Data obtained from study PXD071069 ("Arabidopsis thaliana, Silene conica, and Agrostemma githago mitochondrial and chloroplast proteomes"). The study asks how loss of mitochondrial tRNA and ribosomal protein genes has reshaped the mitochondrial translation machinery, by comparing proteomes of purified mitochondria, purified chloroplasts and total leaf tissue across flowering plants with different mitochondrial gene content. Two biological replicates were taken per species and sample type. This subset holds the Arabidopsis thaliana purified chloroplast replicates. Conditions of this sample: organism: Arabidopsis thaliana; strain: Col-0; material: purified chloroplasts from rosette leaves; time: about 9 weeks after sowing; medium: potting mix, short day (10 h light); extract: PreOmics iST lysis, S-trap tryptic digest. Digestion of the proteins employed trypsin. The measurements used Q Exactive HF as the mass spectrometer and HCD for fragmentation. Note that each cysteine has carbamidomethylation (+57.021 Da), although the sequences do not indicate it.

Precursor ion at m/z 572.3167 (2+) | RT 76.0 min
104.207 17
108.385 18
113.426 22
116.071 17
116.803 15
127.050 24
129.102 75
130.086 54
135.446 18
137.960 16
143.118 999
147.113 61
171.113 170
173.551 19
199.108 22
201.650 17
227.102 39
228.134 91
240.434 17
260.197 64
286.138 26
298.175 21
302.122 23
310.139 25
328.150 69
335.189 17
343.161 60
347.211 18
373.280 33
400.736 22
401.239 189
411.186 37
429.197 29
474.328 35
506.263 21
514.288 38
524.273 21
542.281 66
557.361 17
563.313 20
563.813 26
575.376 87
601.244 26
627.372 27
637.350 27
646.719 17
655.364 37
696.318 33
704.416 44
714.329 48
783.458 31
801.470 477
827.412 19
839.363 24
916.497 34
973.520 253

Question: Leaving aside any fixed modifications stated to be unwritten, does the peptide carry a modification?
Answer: No.

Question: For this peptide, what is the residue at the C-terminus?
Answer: K, that is, lysine.

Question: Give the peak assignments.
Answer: 147.113 (y1 +K) | 260.197 (y2 +L) | 373.280 (y3 +L) | 474.328 (y4 +T) | 575.376 (y5 +T) | 704.416 (y6 +E) | 801.470 (y7 +P) | 401.239 (y7++) | 916.497 (y8 +D) | 973.520 (y9 +G) | 171.113 (b2 +GL) | 228.134 (b3 +G) | 343.161 (b4 +D) | 129.102 (y1-H2O) | 130.086 (y1-NH3) | 557.361 (y5-H2O) | 783.458 (y7-H2O) | 143.118 (a2) | 563.313 (parent-H2O++) | 199.108 (int PE-CO) | 227.102 (int PE) | 286.138 (int LGD) | 310.139 (int PET-H2O) | 328.150 (int PET) | 429.197 (int PETT) | 542.281 (int PETTL) | 655.364 (int PETTLL) | 563.813 (parent-H2O++ iso1)

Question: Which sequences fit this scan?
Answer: GLGDPETTLLK, probability 99%